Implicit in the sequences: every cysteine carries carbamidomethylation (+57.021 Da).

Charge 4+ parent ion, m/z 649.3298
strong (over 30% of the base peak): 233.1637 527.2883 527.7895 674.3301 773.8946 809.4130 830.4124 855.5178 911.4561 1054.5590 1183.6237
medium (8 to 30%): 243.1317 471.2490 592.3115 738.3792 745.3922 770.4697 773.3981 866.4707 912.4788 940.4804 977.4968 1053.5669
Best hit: ADRPFSVGFAAETEHLLDYATRK - 90%
Modifications: none; Chemical formula: C116H176N32O36; Calculated monoisotopic mass: 2593.2925 Da; Intensity explained: 58%; Neutral mass: 2593.290 Da
Identified fragments: 674.33 b6; 738.38 y12++; 745.39 a7; 773.40 b7; 773.89 y13++; 809.41 y14++; 830.41 b8; 866.47 y7; 911.46 y16++

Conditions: The sample material stems from Pseudomonas putida KT2440. The sample: strain: PaW85 (KT2440 isogenic); material: whole cells; genotype: truA deletion; medium: M9 glucose + casamino acids; time: mid-log phase. The proteins had been digested by trypsin. These spectra were measured on LTQ Orbitrap XL.